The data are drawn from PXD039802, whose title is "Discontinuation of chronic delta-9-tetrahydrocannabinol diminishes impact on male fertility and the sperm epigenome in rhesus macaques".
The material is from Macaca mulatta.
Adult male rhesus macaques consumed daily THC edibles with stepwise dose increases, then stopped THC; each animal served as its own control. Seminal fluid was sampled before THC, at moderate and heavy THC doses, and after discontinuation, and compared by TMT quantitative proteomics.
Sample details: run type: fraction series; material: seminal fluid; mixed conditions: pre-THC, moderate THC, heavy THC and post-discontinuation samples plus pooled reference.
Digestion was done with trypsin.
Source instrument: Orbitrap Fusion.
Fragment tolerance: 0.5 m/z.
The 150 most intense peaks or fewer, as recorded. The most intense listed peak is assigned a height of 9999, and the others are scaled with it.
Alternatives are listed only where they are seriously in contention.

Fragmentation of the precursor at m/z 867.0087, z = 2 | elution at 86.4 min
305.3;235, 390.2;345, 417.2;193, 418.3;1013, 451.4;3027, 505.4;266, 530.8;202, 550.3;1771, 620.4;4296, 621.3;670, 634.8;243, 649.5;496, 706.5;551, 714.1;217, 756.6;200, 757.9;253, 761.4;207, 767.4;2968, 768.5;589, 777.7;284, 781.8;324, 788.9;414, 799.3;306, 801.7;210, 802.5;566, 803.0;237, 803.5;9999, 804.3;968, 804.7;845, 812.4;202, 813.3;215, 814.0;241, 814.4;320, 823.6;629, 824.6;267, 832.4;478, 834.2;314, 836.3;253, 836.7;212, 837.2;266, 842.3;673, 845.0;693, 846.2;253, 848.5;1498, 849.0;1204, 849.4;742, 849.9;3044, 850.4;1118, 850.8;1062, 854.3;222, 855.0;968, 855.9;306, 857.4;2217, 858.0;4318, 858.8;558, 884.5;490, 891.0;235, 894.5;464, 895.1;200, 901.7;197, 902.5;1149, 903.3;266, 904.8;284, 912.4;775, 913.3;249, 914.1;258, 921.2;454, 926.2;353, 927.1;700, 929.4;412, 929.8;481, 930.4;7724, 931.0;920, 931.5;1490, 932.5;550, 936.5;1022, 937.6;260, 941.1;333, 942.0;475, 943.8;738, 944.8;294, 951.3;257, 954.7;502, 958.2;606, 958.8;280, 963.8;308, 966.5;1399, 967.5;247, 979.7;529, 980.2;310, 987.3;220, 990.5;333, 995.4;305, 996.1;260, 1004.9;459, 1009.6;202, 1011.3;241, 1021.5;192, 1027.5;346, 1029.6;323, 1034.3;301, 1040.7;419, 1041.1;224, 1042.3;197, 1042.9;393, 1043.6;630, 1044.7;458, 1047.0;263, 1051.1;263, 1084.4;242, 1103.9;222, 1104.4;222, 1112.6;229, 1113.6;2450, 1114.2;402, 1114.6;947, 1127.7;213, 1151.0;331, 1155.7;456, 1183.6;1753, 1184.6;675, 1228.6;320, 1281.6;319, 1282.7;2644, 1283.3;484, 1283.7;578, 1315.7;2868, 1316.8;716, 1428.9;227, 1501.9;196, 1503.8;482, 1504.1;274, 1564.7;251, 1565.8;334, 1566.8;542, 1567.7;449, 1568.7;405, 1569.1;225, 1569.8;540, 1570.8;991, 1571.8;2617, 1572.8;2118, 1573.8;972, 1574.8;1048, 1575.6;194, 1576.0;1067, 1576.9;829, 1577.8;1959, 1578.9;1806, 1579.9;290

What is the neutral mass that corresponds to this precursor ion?
Evaluating 2 × (m/z − 1.00728) gives 1732.003 Da.

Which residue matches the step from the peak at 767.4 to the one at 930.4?
Subtraction gives 163.0, which matches the residue mass of tyrosine (Y) (163.1).

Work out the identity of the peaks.
a1 at 390.2, b1 at 418.3, y1 at 451.4, b2 at 505.4, y2 at 550.3, b3 at 620.4, b3 iso1 at 621.3, y3 at 649.5, y4 at 706.5, b4 at 767.4, b4 iso1 at 768.5, y5 at 803.5, y5 iso1 at 804.3, precursor-H2O^2 at 858.0, a5 at 902.5, b5-H2O at 912.4, b5-H2O iso1 at 913.3, b5 at 930.4, y6 at 966.5, y6 iso1 at 967.5, b6-H2O at 1009.6, b6 at 1027.5, y7 at 1113.6, b8 at 1183.6, b8 iso1 at 1184.6, y8 at 1228.6, b9 at 1282.7, y9 at 1315.7, y9 iso1 at 1316.8

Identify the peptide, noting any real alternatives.
(tmtpro)-ISDFYPGVVK(tmtpro) (confidence 0.99)

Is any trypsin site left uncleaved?
No site was missed.

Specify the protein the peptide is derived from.
Ig-like domain-containing protein (F7GMK4), residues 168 to 177; it is shared, with other genes numbering 4.